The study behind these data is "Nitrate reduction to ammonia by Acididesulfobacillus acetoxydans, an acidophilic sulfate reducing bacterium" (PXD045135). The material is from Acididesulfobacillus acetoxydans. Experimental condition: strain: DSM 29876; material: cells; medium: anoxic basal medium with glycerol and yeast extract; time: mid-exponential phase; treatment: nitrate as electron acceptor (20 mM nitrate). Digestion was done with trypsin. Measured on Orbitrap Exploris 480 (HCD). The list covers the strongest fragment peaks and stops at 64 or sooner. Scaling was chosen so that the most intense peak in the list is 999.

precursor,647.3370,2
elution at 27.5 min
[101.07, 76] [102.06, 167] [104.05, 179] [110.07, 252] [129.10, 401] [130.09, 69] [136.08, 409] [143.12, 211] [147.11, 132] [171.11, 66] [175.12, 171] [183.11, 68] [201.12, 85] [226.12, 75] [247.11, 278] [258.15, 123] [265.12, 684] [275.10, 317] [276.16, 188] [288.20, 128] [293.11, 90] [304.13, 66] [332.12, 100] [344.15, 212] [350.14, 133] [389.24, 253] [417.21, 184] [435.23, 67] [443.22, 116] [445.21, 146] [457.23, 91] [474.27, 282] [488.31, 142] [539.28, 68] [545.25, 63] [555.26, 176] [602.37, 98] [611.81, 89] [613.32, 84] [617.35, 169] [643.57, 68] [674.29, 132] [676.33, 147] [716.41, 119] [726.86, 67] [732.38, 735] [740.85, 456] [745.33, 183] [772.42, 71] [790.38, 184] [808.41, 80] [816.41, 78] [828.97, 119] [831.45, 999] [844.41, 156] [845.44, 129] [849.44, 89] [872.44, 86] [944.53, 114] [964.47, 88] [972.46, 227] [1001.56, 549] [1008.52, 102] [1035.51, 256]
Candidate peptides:
1) EYGLVDEVIEK 0.99
Elemental formula: C58H92N12O21
Monoisotopic mass: 1292.6500 Da
Mass error: +7.3 ppm
Matched intensity: 55%
Cleavages seen: 9 of 10
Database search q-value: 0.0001
From protein: ATP-dependent Clp protease proteolytic subunit (clpP, A0A8S0WKV6)
Location: 186-196
Observed mass: 1292.659 Da
Order taken from the database: E1-Y2
Fragment assignments:
102.06 → a1
129.10 → y1-18
130.09 → y1-17
136.08 → immonium Y
143.12 → int(GL-28)
147.11 → y1
171.11 → int(GL)
258.15 → y2-18
265.12 → a2
275.10 → b2-18
276.16 → y2
293.11 → b2
332.12 → b3-18
344.15 → int(VDE)
350.14 → b3
389.24 → y3
443.22 → int(VDEV)
445.21 → b4-18
457.23 → int(LVDE)
488.31 → y4
617.35 → y5
732.38 → y6
831.45 → y7
944.53 → y8
1001.56 → y9
Another precursor seems to contribute: RAGEMEAVQHLEEVYENKGEIR (4+), giving y1 175.12, y2 288.20, y4 474.27, b5 545.25, y5 602.37, b6 674.29, y6 716.41, b7 745.33, b8 844.41, b9 972.46, y8 1008.52